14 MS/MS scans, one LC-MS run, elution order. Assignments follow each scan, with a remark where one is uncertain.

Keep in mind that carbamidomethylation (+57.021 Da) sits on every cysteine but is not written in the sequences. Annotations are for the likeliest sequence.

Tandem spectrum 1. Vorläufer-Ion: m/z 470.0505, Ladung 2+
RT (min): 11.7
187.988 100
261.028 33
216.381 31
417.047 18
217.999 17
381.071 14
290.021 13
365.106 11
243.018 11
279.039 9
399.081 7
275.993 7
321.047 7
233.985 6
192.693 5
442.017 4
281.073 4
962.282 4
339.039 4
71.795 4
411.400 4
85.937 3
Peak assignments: none made
Proposed sequence: none found
Precursor neutral mass: 938.086 Da

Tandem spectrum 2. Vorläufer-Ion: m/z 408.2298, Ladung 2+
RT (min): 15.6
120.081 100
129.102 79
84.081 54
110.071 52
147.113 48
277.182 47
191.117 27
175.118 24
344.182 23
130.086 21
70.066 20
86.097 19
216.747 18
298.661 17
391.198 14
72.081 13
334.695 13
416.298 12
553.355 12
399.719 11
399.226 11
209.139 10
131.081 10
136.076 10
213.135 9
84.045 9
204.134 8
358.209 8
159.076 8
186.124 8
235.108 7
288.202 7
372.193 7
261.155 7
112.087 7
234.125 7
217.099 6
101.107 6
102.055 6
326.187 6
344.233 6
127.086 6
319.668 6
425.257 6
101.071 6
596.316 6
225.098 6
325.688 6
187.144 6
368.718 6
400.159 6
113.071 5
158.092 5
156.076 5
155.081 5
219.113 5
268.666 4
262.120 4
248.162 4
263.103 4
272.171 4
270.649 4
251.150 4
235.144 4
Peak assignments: none made
Proposed sequence: unidentified
Precursor neutral mass: 814.445 Da

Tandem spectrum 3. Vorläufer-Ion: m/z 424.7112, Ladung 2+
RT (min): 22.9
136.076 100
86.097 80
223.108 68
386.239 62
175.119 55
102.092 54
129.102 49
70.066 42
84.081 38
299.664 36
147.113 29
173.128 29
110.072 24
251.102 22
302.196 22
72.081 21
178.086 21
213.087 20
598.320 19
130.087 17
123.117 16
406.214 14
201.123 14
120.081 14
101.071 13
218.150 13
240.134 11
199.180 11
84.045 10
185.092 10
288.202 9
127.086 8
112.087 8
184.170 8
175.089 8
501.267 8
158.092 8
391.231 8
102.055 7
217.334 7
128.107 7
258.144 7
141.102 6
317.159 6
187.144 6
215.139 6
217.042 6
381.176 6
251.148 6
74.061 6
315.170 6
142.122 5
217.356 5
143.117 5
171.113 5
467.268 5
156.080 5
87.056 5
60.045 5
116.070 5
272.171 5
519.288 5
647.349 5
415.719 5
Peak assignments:
m/z 147.113: y1
m/z 218.150: y2
m/z 386.239: y4
m/z 501.267: y5
m/z 598.320: y6
m/z 299.664: y6^2+
m/z 251.102: b2
m/z 129.102: y1-H2O
m/z 130.087: y1-NH3
m/z 201.123: y2-NH3
m/z 223.108: a2
m/z 240.134: int(PAA)
m/z 381.176: int(PDPA)
m/z 60.045: S immonium
m/z 70.066: P immonium
m/z 84.081: K-NH3 immonium
m/z 136.076: Y immonium
Proposed sequence: YSPDPAAK
Probability correct: 80%
Precursor neutral mass: 847.408 Da

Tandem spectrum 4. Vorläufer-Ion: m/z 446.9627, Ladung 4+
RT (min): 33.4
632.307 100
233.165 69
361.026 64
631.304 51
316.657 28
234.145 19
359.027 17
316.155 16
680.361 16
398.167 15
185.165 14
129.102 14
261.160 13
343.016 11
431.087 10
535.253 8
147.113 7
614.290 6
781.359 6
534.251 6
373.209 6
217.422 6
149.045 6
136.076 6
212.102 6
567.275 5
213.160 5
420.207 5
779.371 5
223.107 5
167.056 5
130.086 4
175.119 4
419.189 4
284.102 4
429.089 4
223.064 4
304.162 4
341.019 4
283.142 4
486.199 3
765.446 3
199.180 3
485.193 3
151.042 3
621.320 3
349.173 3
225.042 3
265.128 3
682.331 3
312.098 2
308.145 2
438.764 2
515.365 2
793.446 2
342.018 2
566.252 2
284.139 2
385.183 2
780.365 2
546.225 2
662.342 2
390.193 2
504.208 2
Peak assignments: none made
Proposed sequence: no confident match
Precursor neutral mass: 1783.822 Da

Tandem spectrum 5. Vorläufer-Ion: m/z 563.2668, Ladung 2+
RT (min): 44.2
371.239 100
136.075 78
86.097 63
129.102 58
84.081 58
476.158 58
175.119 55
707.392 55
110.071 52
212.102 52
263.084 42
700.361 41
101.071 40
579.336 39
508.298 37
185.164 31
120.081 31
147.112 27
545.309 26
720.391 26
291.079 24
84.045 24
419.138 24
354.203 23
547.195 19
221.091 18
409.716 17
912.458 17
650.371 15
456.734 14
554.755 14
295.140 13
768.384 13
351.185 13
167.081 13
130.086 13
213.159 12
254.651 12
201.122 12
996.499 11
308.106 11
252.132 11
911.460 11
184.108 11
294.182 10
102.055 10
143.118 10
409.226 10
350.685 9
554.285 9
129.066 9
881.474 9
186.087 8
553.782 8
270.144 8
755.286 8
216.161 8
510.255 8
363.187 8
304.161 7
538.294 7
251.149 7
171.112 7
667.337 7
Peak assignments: none made
Proposed sequence: no reliable match
Precursor neutral mass: 1124.519 Da

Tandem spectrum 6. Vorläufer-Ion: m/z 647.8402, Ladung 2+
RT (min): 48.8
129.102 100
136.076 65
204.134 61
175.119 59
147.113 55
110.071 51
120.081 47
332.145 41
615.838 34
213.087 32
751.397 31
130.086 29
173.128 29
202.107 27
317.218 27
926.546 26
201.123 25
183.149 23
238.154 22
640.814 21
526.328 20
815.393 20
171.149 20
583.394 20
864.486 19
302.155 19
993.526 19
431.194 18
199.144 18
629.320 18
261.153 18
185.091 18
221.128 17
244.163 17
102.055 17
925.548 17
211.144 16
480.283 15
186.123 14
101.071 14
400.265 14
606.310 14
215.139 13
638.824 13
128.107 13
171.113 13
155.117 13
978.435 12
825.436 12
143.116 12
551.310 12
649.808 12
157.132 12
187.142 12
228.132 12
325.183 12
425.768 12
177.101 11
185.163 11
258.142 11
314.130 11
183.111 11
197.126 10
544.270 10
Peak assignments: none made
Proposed sequence: not identified
Precursor neutral mass: 1293.666 Da

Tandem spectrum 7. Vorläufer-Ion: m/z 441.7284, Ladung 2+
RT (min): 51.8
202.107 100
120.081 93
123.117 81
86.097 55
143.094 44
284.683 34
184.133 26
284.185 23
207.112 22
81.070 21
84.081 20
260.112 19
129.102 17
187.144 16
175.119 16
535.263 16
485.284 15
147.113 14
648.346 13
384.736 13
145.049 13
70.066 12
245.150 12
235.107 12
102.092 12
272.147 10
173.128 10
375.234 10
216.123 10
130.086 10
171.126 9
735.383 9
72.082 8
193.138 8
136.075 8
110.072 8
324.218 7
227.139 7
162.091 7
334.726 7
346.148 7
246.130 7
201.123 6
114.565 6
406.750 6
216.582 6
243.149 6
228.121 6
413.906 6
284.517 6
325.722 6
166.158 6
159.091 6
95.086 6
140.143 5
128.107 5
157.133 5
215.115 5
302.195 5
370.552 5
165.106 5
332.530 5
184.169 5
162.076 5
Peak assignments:
m/z 175.119: y1
m/z 375.234: y3
m/z 535.263: y4
m/z 648.346: y5
m/z 735.383: y6
m/z 235.107: b2
m/z 207.112: a2
m/z 86.097: L/I immonium
m/z 120.081: F immonium
Proposed sequence: FSLCSIR
Probability correct: 80%
Precursor neutral mass: 881.442 Da

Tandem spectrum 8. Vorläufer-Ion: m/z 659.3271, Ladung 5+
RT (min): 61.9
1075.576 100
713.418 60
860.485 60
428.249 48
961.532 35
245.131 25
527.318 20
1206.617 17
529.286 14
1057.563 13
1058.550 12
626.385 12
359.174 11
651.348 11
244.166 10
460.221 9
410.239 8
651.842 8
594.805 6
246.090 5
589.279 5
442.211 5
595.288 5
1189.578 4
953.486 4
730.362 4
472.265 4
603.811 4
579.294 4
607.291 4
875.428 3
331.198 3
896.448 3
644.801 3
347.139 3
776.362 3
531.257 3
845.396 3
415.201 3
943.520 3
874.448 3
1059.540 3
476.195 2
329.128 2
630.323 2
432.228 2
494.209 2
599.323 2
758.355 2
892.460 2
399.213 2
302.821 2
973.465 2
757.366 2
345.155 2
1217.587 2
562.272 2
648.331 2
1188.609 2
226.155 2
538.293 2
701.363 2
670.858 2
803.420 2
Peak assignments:
m/z 399.213: y3
m/z 599.323: y5
m/z 730.362: y6
m/z 845.396: y7
m/z 973.465: y8
m/z 644.801: y11^2+
m/z 701.363: b13^2+
m/z 896.448: b16^2+
m/z 953.486: b17^2+
Proposed sequence: GEGELVRPLSPHEYINNVVTDQDMSLHSR
Probability correct: 90%
Explained intensity: 4% | Protein: Myosin XVB (Myo15b, I7HPW8) | Precursor neutral mass: 3291.599 Da

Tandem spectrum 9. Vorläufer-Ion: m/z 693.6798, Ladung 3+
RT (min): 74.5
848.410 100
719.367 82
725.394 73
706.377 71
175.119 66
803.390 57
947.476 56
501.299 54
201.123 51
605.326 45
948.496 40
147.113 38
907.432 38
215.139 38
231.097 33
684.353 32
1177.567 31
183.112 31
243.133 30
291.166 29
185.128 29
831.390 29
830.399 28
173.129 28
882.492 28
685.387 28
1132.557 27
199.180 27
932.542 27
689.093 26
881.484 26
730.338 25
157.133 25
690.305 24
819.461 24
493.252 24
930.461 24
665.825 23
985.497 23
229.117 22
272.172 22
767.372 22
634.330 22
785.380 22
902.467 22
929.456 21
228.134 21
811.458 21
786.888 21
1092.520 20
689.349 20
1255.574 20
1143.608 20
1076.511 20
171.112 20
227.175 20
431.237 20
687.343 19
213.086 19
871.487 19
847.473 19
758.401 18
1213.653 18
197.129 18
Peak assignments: none made
Proposed sequence: no peptide assigned
Precursor neutral mass: 2078.018 Da

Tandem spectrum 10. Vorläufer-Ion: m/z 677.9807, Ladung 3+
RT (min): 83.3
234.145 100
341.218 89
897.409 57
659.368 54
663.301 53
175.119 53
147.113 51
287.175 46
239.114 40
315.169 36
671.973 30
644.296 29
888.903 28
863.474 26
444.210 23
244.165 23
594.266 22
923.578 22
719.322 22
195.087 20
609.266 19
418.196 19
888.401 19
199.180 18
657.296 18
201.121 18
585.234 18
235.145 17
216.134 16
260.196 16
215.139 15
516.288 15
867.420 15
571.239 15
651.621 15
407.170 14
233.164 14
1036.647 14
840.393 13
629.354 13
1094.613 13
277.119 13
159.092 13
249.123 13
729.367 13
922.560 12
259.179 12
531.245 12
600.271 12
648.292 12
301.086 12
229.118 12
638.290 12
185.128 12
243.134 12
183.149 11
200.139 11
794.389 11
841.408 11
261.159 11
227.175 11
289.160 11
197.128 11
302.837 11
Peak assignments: none made
Proposed sequence: no confident match
Precursor neutral mass: 2030.920 Da

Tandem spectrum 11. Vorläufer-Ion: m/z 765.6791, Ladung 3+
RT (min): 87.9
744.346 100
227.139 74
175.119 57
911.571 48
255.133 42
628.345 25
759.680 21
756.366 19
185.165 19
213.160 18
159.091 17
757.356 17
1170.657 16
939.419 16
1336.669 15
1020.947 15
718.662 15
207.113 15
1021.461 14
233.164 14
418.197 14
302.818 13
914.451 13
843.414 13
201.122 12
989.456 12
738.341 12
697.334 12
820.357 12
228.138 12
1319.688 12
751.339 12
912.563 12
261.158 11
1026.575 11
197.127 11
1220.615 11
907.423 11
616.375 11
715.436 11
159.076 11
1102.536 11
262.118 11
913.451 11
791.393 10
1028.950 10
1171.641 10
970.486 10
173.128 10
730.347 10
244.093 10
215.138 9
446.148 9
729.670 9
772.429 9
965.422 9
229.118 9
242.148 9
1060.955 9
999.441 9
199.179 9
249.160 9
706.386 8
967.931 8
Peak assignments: none made
Proposed sequence: not identified
Precursor neutral mass: 2294.015 Da

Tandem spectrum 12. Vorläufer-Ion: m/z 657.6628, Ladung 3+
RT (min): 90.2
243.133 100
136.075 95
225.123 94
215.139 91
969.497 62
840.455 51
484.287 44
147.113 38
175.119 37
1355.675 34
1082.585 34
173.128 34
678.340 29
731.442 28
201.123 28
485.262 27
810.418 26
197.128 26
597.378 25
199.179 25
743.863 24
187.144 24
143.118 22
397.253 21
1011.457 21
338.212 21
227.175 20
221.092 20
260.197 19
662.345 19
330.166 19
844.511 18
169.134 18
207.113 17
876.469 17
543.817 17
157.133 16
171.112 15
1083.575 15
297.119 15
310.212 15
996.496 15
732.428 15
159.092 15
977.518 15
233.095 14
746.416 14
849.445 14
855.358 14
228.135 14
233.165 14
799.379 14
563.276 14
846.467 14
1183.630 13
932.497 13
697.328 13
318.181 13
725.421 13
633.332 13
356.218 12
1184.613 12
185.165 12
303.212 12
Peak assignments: none made
Proposed sequence: no confident match
Precursor neutral mass: 1969.967 Da

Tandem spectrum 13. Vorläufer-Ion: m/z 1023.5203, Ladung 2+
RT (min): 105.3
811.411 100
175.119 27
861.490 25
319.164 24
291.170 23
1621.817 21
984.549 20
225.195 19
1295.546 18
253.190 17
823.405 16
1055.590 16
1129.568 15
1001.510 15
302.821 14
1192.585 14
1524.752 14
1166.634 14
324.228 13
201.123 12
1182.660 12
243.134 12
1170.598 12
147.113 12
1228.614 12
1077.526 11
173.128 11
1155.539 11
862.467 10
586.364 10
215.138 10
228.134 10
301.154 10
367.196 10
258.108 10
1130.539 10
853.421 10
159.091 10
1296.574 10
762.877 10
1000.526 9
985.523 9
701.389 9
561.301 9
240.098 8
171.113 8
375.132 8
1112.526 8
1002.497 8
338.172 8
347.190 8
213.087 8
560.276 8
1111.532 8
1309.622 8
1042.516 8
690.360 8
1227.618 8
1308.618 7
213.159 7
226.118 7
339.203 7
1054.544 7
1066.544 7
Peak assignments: none made
Proposed sequence: unidentified
Precursor neutral mass: 2045.026 Da

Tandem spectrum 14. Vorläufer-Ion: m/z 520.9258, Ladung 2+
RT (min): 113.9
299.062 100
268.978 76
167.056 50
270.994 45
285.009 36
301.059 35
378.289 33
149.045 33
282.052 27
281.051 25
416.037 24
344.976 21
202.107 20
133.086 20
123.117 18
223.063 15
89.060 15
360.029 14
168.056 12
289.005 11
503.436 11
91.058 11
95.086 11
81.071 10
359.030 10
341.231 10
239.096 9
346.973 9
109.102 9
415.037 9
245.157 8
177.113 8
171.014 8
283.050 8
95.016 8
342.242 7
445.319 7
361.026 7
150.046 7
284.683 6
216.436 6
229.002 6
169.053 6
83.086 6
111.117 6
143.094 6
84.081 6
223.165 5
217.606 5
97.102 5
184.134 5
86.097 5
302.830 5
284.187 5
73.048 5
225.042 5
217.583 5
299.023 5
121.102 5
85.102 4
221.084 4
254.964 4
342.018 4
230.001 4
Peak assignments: none made
Proposed sequence: not identified
Precursor neutral mass: 1039.837 Da

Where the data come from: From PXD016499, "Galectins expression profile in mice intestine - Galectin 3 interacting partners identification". The sample under study is from Mus musculus. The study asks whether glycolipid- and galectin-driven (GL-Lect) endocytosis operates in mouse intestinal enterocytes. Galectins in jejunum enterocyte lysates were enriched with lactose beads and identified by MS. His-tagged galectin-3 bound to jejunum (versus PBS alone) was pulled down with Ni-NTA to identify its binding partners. Experimental condition: strain: C57BL/6; material: jejunum enterocytes. Enzyme: trypsin. Fragment ions were generated by HCD.